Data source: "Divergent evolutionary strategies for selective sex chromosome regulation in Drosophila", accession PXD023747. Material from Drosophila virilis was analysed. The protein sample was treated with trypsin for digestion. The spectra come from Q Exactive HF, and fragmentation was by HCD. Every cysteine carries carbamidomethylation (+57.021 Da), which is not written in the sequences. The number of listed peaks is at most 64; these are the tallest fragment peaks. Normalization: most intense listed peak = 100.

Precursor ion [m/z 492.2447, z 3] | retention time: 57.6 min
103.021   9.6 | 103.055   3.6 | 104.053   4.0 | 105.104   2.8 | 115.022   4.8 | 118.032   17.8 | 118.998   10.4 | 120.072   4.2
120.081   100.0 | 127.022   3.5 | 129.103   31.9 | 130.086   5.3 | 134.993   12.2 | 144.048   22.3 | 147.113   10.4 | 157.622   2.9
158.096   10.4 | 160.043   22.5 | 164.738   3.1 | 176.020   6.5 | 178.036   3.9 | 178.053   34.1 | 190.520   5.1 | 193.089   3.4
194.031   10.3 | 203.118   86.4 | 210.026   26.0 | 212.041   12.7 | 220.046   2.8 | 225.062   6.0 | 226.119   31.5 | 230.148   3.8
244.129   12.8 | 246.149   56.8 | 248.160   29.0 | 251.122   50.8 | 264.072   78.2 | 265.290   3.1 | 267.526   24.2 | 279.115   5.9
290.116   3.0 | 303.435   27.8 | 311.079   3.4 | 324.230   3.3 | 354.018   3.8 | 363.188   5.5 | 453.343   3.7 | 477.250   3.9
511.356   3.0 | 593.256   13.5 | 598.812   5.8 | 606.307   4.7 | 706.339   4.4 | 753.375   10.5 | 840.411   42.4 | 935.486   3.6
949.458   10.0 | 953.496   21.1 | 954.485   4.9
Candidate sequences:
1. FMGSVLSFDKDTK (firm, 99%)
Mods: none
Chemical formula: C66H103N15O21S
Precursor mass error: -3.5 ppm
Explained intensity: 46%
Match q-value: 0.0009
Protein: FACT complex subunit SSRP1 (Dvir\GJ21774, B4LM83)
Location: 114-126
Organism: Drosophila virilis
Precursor neutral mass: 1473.712 Da
Order not fixed by the main ion series: F1-M2, G3-V5
Identified fragments: immonium M = 104.053 | immonium F = 120.081 | y1-H2O = 129.103 | y1-NH3 = 130.086 | y1 = 147.113 | internal-GSV-H2O = 226.119 | y2-H2O = 230.148 | internal-GSV = 244.129 | y4²⁺ = 246.149 | y2 = 248.160 | a2 = 251.122 | b2 = 279.115 | y3 = 363.188 | y8²⁺ = 477.250 | y11²⁺ = 598.812 | y5 = 606.307 | y6 = 753.375 | y7 = 840.411 | y8-H2O = 935.486 | y8 = 953.496